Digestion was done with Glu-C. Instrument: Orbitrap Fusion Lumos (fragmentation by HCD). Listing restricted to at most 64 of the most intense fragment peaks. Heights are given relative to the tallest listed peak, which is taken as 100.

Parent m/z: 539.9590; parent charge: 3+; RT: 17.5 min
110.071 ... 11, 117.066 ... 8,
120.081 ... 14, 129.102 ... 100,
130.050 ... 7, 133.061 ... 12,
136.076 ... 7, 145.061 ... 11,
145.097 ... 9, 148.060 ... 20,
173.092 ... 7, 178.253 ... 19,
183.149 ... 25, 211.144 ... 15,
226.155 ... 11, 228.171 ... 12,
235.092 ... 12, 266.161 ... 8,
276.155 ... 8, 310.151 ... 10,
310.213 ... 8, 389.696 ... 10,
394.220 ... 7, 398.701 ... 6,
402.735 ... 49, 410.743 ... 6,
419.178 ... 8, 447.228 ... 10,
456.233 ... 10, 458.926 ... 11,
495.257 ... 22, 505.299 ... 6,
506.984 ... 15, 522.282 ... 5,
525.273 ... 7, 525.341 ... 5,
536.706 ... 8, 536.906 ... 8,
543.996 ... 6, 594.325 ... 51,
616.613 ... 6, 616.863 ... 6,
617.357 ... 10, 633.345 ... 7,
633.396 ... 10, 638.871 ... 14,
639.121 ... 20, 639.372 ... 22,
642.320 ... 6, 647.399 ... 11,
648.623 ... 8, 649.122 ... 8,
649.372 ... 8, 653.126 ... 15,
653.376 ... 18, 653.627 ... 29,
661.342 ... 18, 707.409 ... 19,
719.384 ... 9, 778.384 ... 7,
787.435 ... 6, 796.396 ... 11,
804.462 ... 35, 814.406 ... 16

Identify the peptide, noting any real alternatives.
ATHKTSTSPIVKSFN [99%]

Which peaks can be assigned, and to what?
110.071  immonium H
120.081  immonium F
133.061  y1
145.097  a2
173.092  b2
310.151  b3
310.213  internal-PIV
394.220  y7-NH3++
398.701  b8-H2O++
402.735  y7++
447.228  b9-H2O++
456.233  b9++
495.257  y4
525.341  internal-PIVKS
594.325  y5
617.357  b12-H2O++
707.409  y6
787.435  y7-NH3
796.396  b8-H2O
804.462  y7
814.406  b8

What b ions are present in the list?
b2, b3, b8 and b9.